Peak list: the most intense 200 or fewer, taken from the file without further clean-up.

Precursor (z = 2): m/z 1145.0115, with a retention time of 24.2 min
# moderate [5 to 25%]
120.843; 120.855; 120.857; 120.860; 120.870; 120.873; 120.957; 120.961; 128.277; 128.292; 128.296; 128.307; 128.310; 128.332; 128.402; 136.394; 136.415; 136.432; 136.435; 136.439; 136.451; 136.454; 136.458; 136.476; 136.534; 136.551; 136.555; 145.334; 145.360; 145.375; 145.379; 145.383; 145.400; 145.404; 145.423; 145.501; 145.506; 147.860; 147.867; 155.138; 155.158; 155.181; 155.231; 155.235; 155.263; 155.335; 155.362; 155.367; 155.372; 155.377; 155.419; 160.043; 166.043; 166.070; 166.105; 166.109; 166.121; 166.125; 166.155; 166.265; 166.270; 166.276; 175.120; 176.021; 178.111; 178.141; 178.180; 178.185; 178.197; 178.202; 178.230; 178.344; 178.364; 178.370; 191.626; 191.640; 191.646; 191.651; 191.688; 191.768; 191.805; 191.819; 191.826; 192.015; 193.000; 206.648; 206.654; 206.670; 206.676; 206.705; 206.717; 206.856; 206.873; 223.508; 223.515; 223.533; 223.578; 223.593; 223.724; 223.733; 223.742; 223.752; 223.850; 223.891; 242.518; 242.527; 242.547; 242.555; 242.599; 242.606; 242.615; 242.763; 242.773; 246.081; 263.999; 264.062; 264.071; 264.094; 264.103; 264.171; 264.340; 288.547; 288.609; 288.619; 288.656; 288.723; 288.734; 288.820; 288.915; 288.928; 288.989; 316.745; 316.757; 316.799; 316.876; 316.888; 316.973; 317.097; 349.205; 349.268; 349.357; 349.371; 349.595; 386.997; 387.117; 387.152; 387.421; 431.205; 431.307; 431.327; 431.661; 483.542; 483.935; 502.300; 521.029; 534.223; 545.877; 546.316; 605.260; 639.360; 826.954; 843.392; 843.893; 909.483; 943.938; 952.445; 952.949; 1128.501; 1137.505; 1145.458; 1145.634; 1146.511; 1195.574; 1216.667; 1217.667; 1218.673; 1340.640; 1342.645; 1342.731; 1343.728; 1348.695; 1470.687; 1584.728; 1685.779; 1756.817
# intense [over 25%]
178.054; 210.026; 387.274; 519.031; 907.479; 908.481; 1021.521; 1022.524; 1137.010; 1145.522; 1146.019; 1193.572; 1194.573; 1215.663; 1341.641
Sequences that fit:
#1 GDVDFATNEFGDNPGNHDLVR (0.99)
Modified residues: none
Error: -0.4 ppm
Intensity explained: 17%
Bonds covered: 11 of 20
Precursor neutral mass: 2288.008 Da
Specificity: one end was not made by the enzyme
Stretches of unproven order: G1-D4, T7-E9, G11-D12, P14-N16, L19-V20
Annotated peaks:
175.120 y1
387.274 y3
502.300 y4
639.360 y5
907.479 y8
1021.521 y9
1193.572 y11
1340.640 y12
387.152 b4
534.223 b5
605.260 b6
908.481 y8 M+1
909.483 y8 M+2
1022.524 y9 M+1
1194.573 y11 M+1
1195.574 y11 M+2
1341.641 y12 M+1
1342.645 y12 M+2

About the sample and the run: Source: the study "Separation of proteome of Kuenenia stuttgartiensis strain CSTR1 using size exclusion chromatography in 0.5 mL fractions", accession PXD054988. Species: Candidatus Kuenenia stuttgartensis. French press lysis, SEC (Superdex 200, 100 mM ammonium bicarbonate), GAPDH internal standard, DTT/IAA, trypsin digestion, C18 desalting, nano-LC-MS/MS on Orbitrap Fusion, 60 min gradient. Conditions of this sample: run type: fraction series; strain: CSTR1; material: cell extract; extract: size exclusion fraction F3 (0.5 mL); fraction: F3. The sample was digested using trypsin. Recorded with HCD fragmentation (instrument: Orbitrap Fusion).